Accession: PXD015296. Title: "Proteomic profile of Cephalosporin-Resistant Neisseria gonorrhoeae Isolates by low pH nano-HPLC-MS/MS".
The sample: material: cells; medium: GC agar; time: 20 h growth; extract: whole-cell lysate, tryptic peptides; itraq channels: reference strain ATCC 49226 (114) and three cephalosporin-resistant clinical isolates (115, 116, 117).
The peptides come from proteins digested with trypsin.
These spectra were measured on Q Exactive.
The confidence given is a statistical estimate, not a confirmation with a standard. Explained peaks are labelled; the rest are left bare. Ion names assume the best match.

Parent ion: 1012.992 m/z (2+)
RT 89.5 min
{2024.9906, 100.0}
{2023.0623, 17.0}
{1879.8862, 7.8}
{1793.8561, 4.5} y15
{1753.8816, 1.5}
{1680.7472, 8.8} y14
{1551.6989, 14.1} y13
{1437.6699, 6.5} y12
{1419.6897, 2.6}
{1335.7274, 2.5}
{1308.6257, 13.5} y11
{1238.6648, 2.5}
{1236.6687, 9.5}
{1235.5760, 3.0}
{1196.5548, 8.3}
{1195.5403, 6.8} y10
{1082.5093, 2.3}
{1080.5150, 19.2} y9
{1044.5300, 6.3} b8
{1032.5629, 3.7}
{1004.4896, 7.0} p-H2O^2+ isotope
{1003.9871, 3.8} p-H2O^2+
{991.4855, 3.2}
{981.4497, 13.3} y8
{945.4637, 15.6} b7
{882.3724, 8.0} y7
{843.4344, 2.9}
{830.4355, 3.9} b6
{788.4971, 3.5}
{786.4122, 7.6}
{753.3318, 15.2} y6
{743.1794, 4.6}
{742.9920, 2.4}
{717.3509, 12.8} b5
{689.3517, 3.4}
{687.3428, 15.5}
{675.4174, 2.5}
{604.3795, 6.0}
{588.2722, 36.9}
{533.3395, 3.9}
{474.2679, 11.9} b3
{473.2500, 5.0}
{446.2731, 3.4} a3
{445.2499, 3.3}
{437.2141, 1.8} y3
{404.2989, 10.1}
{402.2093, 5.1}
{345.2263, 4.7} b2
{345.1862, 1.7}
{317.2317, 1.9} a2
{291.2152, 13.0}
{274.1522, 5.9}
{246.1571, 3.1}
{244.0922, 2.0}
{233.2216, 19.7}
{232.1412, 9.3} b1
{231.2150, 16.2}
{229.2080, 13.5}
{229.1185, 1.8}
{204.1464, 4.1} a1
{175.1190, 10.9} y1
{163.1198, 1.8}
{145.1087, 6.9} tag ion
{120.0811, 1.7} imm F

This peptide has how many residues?
The peptide has 16 residues.

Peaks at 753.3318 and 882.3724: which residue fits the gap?
Taking the difference yields 129.0406, in agreement with glutamate (E), residue mass 129.0426.

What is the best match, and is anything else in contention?
[iTRAQ4plex]-SLENELDVVEGMQFDR
Estimated confidence: very high, 99%
Another precursor seems to contribute: [iTRAQ4plex]-EAGADVVGFEDLAAEIK[iTRAQ4plex] [z=2] - y1 291.2152, b2 345.1862, b3 402.2093, y2 404.2989, b4 473.2500, y3 533.3395, b5 588.2722, y4 604.3795, y5 675.4174, b6 687.3428, b7 786.4122, y6 788.4971, b8 843.4344, y8 1032.5629, y11 1335.7274